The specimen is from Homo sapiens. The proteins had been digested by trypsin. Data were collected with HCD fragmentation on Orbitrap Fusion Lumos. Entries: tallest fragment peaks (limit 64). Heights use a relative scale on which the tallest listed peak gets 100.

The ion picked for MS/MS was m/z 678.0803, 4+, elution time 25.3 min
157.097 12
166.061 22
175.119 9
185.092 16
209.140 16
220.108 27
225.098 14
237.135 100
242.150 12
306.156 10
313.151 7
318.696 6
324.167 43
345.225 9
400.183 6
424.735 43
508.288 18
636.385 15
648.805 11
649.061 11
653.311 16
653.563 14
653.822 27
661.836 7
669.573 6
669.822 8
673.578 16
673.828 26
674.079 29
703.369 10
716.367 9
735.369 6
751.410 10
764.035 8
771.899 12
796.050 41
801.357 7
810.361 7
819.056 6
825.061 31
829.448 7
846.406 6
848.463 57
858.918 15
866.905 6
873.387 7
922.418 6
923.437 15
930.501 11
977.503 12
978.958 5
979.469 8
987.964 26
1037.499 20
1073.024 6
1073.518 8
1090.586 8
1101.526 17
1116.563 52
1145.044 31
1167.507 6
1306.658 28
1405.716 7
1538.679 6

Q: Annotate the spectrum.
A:
175.119: y1 +R
345.225: y3 +AV
508.288: y4 +Y
636.385: y5 +K
318.696: y5^2
751.410: y6 +D
848.463: y7 +P
424.735: y7^2
977.503: y8 +E
1090.586: y9 +L
1306.658: y11 +SE
703.369: y12^2 +V
771.899: y13^2 +H
858.918: y14^2 +C(pam)
923.437: y15^2 +E
987.964: y16^2 +E
1037.499: y17^2 +V
1073.024: y18^2 +A
1145.044: y20^2 +SG
796.050: y21^3 +P
825.061: y22^3 +S
653.311: y23^4 +H
237.135: b2 +VH
324.167: b3 +S
1167.507: b11
810.361: b15^2
866.905: b16^2 +L
978.958: y16-H2O^2
306.156: b3-H2O
846.406: b9-H2O
801.357: b15-H2O^2
922.418: b17-H2O^2
209.140: a2
673.578: p-H2O^4
673.828: p-NH3^4
157.097: int SP-CO
185.092: int SP
225.098: int HS
313.151: int PSGA
653.563: y23^4 M+1
674.079: p-NH3^4 M+1
1073.518: y18^2 M+1

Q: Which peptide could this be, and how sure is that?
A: VHSPSGAVEEC(pam)HVSELEPDKYAVR, probability 90%